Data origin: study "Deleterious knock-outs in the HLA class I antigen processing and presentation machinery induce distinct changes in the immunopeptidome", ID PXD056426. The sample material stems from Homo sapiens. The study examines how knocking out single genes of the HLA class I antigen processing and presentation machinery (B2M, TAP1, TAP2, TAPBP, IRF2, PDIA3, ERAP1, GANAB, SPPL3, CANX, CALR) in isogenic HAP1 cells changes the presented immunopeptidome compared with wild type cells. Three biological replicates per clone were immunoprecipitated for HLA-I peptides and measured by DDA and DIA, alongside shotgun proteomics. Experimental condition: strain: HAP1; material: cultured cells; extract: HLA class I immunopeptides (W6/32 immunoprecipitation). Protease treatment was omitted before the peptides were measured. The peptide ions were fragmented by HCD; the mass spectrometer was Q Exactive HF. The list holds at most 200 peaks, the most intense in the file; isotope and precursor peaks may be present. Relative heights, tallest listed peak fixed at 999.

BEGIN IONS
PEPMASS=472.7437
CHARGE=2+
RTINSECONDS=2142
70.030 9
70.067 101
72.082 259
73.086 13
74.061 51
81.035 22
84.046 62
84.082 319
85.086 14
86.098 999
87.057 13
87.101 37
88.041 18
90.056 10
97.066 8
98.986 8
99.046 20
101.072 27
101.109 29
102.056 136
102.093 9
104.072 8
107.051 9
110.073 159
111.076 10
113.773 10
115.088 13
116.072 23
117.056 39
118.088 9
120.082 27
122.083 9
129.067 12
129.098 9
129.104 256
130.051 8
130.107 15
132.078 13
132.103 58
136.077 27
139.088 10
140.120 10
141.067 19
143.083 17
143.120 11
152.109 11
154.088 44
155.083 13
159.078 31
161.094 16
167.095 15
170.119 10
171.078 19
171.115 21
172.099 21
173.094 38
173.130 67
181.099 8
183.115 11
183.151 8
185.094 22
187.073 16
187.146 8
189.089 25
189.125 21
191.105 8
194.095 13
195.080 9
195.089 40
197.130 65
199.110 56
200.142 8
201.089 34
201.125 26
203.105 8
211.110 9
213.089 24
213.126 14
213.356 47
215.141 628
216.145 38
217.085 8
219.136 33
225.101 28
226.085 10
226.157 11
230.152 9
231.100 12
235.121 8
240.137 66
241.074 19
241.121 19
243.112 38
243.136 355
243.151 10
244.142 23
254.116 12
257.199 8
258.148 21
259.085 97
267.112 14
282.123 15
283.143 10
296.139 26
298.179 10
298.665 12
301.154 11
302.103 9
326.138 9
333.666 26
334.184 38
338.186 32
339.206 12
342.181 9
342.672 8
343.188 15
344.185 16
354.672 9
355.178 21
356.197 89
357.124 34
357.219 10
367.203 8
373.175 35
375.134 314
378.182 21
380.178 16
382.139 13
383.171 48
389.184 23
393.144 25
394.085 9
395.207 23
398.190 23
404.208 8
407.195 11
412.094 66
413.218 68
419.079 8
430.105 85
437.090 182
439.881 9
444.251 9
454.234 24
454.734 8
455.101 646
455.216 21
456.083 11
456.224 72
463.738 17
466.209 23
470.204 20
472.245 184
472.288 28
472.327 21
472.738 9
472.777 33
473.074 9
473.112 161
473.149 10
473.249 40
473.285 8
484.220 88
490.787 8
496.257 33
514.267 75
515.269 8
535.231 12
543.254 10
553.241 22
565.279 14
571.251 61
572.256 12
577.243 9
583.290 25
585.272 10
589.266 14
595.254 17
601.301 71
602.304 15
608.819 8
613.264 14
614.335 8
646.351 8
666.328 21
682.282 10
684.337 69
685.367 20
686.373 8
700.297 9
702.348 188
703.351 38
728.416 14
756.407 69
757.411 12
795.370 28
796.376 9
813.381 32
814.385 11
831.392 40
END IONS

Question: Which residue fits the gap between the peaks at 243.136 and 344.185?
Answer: Delta = 101.049; match: threonine (T) (residue mass 101.048).

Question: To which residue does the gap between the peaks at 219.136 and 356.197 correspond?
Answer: The gap comes to 137.061. The residue that fits is histidine (H), residue mass 137.059.

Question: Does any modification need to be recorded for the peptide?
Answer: The answer is no.

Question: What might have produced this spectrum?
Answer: LETSTGHSL
Probability: 99%

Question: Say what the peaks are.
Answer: imm(T) 74.061 | imm(E-H2O) 84.046 | imm(L/I) 86.098 | imm(L/I) isotope 87.101 | imm(E) 102.056 | imm(H) 110.073 | imm(H) isotope 111.076 | y1 132.103 | internal-TG-H2O 141.067 | internal-TG 159.078 | internal-TS-CO 161.094 | internal-GH-CO 167.095 | internal-TS-H2O 171.078 | internal-TS 189.089 | internal-GH 195.089 | y2-H2O 201.125 | internal-ET-CO 203.105 | internal-ET-H2O 213.089 | a2 215.141 | a2 isotope 216.145 | y2 219.136 | internal-HS 225.101 | internal-ET 231.100 | b2 243.136 | b2 isotope 244.142 | internal-GHS 282.123 | internal-TGH 296.139 | y6 2+ 301.154 | y3-H2O 338.186 | y7-H2O 2+ 342.672 | b3 344.185 | b7-H2O 2+ 354.672 | y3 356.197 | internal-STGH 383.171 | y4-H2O 395.207 | b8-H2O 2+ 398.190 | b8 2+ 407.195 | y4 413.218 | parent-H2O 2+ 463.738 | parent 2+ 472.738 | y5-H2O 496.257 | y5 514.267 | y5 isotope 515.269 | y6-H2O 583.290 | y6 601.301 | y6 isotope 602.304 | y7-H2O 684.337 | y7 702.348 | y7 isotope 703.351 | b8-H2O 795.370 | b8-H2O isotope 796.376 | b8 813.381 | b8 isotope 814.385 | y8 831.392

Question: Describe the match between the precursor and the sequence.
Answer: With a calculated m/z of 472.7378, the error comes to +12.5 ppm.